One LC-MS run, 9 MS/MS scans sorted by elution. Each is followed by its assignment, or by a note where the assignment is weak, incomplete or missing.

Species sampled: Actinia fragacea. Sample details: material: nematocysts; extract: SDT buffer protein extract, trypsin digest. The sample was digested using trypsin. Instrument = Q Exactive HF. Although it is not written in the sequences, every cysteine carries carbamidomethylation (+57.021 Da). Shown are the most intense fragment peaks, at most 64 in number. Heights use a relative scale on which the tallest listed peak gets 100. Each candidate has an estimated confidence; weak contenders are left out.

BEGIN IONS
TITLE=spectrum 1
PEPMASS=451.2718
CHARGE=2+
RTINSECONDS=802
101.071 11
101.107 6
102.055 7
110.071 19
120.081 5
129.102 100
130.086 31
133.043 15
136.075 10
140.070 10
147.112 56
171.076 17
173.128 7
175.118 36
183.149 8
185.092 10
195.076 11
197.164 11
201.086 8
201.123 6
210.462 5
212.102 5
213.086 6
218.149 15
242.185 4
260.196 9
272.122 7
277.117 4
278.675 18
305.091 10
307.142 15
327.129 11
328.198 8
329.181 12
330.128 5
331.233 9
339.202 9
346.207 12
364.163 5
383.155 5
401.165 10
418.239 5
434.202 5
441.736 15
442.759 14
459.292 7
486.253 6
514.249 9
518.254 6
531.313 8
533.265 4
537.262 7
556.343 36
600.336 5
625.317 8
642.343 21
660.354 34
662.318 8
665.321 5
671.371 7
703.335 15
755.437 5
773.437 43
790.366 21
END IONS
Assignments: {"y1 +K": 147.11, "y2 +A": 218.15, "y3 +L": 331.23, "y7": 773.44, "b3 +KEA": 329.18, "y1-H2O": 129.10, "y1-NH3": 130.09, "y2-NH3": 201.12, "a1": 101.11, "precursor-NH3^2+": 442.76, "EAE internal": 330.13, "imm(E)": 102.06}
Peptide matches:
* KEAELLAK: 75%

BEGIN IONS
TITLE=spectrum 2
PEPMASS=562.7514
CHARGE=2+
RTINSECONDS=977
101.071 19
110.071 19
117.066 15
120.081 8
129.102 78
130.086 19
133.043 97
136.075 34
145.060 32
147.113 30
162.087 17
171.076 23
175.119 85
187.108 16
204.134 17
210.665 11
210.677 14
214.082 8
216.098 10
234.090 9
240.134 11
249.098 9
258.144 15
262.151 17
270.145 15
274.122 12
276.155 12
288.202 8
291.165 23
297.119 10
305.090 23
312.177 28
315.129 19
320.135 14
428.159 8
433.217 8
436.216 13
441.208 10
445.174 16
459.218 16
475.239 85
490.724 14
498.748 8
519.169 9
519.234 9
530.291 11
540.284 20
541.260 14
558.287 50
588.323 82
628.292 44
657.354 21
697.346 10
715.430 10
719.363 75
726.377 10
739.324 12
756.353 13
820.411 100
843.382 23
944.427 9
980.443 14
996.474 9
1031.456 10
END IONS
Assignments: none
Peptide matches: unassigned

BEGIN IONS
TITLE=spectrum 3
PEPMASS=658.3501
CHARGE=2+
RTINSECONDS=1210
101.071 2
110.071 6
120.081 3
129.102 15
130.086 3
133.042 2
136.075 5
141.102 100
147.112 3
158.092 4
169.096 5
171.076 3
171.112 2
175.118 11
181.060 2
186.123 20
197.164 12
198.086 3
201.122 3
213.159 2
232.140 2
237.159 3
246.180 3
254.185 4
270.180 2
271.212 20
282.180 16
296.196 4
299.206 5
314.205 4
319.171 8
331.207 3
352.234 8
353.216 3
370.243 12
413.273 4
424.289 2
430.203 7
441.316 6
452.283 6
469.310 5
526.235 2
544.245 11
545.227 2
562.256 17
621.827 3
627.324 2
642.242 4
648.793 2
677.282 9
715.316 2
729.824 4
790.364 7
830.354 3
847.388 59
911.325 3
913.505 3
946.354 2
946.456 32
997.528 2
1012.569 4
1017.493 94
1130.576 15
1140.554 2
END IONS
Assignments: {"y1 +R": 175.12, "y7": 847.39, "y8 +V": 946.46, "y9 +A": 1017.49, "b3 +VKA": 299.21, "b4 +A": 370.24, "b5 +V": 469.31, "y1-NH3": 158.09, "y7-NH3": 830.35, "b3-NH3": 282.18, "b4-H2O": 352.23, "b4-NH3": 353.22, "b5-NH3": 452.28, "a3": 271.21, "a5": 441.32, "AV internal": 171.11}
Peptide matches:
* VKAAVEDIGEER: 25%

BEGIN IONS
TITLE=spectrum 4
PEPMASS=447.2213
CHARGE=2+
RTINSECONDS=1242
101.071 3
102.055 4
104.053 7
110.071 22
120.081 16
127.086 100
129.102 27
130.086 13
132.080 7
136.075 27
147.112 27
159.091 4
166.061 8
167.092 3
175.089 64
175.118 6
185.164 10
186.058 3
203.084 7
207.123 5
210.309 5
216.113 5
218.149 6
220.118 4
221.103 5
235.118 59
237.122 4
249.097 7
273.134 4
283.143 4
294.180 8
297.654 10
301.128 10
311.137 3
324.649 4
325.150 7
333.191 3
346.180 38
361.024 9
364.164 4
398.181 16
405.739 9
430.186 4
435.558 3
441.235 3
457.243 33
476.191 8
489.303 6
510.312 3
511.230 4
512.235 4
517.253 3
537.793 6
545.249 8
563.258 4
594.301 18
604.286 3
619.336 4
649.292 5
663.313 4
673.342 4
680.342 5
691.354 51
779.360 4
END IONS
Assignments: {"y1 +K": 147.11, "y2 +F": 294.18, "y3 +Y": 457.24, "y4 +H": 594.30, "y4^2+": 297.65, "y5 +P": 691.35, "y5^2+": 346.18, "b2 +AM": 203.08, "y1-H2O": 129.10, "y1-NH3": 130.09, "a2": 175.09, "PH-CO internal": 207.12, "PH internal": 235.12, "HY-CO internal": 273.13, "YF-CO internal": 283.14, "HY internal": 301.13, "YF internal": 311.14, "PHY internal": 398.18, "PHYF internal": 545.25, "imm(M)": 104.05, "imm(H)": 110.07, "imm(F)": 120.08, "imm(Y)": 136.08}
Peptide matches:
* AMPHYFK: 85%
Theoretical neutral mass: 892.4265 Da
Order not shown by the fragments: A1-M2

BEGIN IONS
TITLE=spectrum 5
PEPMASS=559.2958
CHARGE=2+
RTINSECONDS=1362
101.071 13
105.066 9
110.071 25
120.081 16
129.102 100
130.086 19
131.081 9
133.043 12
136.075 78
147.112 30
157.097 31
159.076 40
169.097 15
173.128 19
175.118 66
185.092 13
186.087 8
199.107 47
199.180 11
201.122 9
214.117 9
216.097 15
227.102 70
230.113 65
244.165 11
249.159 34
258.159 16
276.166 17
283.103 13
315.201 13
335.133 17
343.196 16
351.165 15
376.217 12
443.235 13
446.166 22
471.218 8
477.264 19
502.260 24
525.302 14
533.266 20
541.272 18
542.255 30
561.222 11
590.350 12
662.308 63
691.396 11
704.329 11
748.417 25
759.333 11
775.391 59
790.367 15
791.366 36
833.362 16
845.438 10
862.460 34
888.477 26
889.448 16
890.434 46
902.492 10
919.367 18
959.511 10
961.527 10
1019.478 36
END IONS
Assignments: none
Peptide matches: unassigned

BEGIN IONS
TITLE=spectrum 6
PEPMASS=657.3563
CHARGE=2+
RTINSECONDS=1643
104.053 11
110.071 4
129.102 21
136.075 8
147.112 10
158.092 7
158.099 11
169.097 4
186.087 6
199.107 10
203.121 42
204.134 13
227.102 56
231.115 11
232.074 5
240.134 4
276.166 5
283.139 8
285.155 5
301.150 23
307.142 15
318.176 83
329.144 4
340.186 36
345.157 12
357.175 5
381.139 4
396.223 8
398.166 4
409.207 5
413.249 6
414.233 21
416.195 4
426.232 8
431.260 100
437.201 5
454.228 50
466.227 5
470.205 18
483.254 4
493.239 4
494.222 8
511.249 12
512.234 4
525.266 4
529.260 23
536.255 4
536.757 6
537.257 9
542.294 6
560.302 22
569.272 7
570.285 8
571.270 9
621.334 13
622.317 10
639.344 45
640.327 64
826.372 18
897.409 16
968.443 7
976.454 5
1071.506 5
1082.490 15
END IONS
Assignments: none
Peptide matches: unknown
Several fragments fit a peptide of similar m/z: MVNAAGEAVYCK (2+), giving y1 147.11, b2 231.12, y2 307.14, b3 345.16, b4 416.20, y3 470.21, y4 569.27, y7 826.37, y8 897.41, y10 1082.49

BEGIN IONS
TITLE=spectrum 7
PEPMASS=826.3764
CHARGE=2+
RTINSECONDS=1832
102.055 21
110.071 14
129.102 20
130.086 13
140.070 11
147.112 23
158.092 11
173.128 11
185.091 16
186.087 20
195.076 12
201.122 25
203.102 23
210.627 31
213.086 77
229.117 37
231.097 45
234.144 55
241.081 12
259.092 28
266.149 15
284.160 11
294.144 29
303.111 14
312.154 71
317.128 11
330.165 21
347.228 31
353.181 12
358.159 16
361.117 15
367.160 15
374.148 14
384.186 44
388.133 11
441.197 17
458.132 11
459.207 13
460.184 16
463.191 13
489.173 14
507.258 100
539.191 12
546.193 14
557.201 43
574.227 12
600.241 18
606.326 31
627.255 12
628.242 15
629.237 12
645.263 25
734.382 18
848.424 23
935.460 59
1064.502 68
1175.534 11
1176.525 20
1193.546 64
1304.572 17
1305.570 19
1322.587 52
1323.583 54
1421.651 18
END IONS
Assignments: none
Peptide matches: no reliable match

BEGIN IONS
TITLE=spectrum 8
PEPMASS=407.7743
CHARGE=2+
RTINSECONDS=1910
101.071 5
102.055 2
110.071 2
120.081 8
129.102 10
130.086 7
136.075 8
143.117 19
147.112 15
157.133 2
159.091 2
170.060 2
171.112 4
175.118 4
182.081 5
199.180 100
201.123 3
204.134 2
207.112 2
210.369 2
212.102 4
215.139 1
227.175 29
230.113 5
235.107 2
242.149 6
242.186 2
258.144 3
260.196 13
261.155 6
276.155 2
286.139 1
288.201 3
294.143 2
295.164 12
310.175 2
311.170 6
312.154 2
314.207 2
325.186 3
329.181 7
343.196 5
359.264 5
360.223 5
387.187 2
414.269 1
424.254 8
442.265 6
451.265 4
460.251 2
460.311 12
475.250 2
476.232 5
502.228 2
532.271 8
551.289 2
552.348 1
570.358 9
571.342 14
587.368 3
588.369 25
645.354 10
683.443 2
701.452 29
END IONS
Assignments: {"y1 +K": 147.11, "y3 +LV": 359.26, "y4 +T": 460.31, "y5 +Q": 588.37, "y6 +L": 701.45, "b2 +LL": 227.18, "y1-H2O": 129.10, "y1-NH3": 130.09, "y5-H2O": 570.36, "y5-NH3": 571.34, "y6-H2O": 683.44, "a2": 199.18, "QT-H2O internal": 212.10, "TL internal": 215.14, "QT internal": 230.11, "LQ internal": 242.15, "TLV internal": 314.21, "LQT-H2O internal": 325.19, "LQT internal": 343.20, "QTLV internal": 442.27, "imm(Q)": 101.07}
Peptide matches:
* LLQTLVK: 80%
* LLQTVLK: 5%
The peaks leave doubt about the order of one residue pair.

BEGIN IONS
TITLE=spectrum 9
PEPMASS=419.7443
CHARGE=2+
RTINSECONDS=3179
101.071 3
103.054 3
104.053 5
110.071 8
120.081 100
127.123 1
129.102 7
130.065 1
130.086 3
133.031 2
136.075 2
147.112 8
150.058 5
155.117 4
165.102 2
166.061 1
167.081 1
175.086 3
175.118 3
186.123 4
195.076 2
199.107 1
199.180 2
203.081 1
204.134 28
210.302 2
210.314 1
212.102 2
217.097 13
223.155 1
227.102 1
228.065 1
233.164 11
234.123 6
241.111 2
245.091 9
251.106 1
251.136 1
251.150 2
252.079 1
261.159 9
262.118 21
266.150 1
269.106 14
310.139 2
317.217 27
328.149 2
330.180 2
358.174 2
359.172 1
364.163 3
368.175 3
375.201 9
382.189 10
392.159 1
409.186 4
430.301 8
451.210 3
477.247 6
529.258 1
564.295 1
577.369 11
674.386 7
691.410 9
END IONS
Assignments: {"y1 +K": 147.11, "y2 +G": 204.13, "y3 +I": 317.22, "y4 +I": 430.30, "y5 +F": 577.37, "y6 +N": 691.41, "b2 +FN": 262.12, "b3 +F": 409.19, "y1-H2O": 129.10, "y1-NH3": 130.09, "y2-H2O": 186.12, "y6-NH3": 674.39, "b2-NH3": 245.09, "b3-NH3": 392.16, "a2": 234.12, "FI-CO internal": 233.16, "FI internal": 261.16, "NFI internal": 375.20, "imm(F)": 120.08}
Peptide matches:
* FNFIIGK: 95%
Theoretical neutral mass: 837.4749 Da
Protein: Aminoacyl tRNA synthase complex-interacting multifunctional protein 1-like (LOC116293094, A0A6P8HMZ3)
Order not shown by the fragments: none